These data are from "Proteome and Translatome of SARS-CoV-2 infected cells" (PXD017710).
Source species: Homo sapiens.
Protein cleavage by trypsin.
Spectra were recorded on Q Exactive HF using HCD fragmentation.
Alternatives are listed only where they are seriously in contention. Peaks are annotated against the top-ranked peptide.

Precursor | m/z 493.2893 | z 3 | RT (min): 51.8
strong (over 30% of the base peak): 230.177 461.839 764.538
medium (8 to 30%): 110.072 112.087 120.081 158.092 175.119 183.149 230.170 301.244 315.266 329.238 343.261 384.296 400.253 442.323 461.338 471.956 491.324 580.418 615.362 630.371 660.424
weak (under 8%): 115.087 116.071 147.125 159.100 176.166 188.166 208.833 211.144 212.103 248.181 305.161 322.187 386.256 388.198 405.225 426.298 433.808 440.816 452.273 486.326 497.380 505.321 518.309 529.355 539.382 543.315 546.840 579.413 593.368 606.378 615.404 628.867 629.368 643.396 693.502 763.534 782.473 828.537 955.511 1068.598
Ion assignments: 175.119 (y1 +R); 322.187 (y2 +F); 329.238 (b1 +(tmt)-V); 442.323 (b2 +L); 529.355 (b3 +S); 643.396 (b4 +N); 400.253 (b5 2+ +R); 505.321 (b7 2+ +PI); 158.092 (y1-NH3); 305.161 (y2-NH3); 405.225 (y3-CH4SO); 518.309 (y4-CH4SO); 615.362 (y5-CH4SO); 782.473 (b5-NH3); 301.244 (a1); 615.404 (a4); 471.956 (precursor-CH4SO 3+); 112.087 (imm(R-NH3)); 120.081 (imm(F)); 230.170 (whole tag)
Shortlist:
#1 (tmt)-VLSNRPIM(ox)FR (99%)
Modifications: a TMT 6/10/11-plex tag on the N-terminus and oxidation on M8; Precursor mass error: +1.5 ppm; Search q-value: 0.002; Source protein: Ras GTPase-activating protein-binding protein 1 (G3BP1, Q13283); Neutral mass: 1476.846 Da; Order not shown by the fragments: P6-I7